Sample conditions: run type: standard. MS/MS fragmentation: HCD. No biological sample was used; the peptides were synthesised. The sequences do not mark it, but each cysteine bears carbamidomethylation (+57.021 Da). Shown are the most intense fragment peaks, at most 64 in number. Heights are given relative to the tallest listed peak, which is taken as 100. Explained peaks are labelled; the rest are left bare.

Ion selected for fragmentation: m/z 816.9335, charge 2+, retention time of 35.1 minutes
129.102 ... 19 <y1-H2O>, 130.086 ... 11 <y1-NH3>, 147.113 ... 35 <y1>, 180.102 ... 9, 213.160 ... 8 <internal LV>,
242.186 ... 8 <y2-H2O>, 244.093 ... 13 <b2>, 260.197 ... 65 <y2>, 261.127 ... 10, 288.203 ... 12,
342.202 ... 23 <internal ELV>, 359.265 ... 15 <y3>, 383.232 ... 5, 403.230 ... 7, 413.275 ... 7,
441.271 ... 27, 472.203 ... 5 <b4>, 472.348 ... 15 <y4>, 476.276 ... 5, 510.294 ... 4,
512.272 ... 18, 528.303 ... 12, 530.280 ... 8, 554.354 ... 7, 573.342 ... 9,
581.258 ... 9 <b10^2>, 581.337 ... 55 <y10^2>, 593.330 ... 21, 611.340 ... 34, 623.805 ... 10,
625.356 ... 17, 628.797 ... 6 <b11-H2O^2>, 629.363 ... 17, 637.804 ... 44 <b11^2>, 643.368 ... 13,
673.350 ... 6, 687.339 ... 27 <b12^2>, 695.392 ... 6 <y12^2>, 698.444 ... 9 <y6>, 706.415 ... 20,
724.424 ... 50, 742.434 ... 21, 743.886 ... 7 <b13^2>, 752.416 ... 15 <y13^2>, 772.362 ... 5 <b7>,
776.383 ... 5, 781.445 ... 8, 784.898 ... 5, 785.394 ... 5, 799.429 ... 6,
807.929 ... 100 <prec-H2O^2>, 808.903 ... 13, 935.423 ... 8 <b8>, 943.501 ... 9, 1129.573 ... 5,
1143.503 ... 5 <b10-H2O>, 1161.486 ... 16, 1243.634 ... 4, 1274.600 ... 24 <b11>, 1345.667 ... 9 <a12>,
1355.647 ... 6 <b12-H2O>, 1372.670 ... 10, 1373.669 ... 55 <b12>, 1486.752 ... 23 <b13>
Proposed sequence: ENLDGSRYPELVLK, probability 99%
Modifications: none | Formula: C72H117N19O24 | Monoisotopic mass: 1631.8519 Da | Precursor mass error: +0.3 ppm | Intensity explained: 59% | Bond coverage: 9 of 13 | Precursor neutral mass: 1631.852 Da | Residues the ladder does not order: L3-D4, G5-R7, P9-E10